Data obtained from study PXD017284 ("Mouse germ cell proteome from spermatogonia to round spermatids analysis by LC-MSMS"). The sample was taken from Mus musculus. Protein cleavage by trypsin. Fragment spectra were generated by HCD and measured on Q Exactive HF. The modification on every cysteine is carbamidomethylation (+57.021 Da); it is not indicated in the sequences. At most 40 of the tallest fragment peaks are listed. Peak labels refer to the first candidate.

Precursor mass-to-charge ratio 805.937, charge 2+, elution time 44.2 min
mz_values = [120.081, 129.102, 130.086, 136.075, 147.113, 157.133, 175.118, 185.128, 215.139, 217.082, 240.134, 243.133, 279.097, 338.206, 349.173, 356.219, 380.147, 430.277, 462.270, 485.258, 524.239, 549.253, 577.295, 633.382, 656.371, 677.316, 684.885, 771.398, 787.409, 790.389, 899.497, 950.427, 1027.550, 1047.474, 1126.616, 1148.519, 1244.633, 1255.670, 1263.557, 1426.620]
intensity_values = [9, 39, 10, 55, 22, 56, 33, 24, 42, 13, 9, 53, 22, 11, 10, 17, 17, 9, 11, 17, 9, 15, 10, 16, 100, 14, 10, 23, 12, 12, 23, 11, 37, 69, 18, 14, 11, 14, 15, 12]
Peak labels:
| m/z | ion |
|---|---|
| 175.118 | y(1)+ |
| 430.277 | y(4)+ |
| 656.371 | y(6)+ |
| 771.398 | y(7)+ |
| 899.497 | y(8)+ |
| 1027.550 | y(9)+ |
| 1126.616 | y(10)+ |
| 1255.670 | y(11)+ |
| 684.885 | y(12)++ |
| 243.133 | b(2)+ |
| 356.219 | b(3)+ |
| 485.258 | b(4)+ |
| 338.206 | b(3)-H2O+ |
| 215.139 | a(2)+ |
Call: EIIEVQKDPEALAR
Confidence in the match: confident
Competing matches: n/a
Modifications: none | Formula: C70H119N19O24 | Cleavages seen: 9 of 13 | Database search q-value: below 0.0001 | Protein match: DCC-interacting protein 13-beta (Appl2, Q8K3G9) | Residues: 612-625 | Observed mass: 1609.859 Da | Stretches of unproven order: E1-I2, P9-E10, A11-A13
Probably co-isolated: AIYDTPCIQAESDK/2 at m/z 805.87, with y(1)+ 147.113, b(2)+ 185.128, y(3)+ 349.173, y(5)+ 549.253, y(7)+ 790.389, y(8)+ 950.427, y(9)+ 1047.474, y(10)+ 1148.519, y(11)+ 1263.557, y(12)+ 1426.620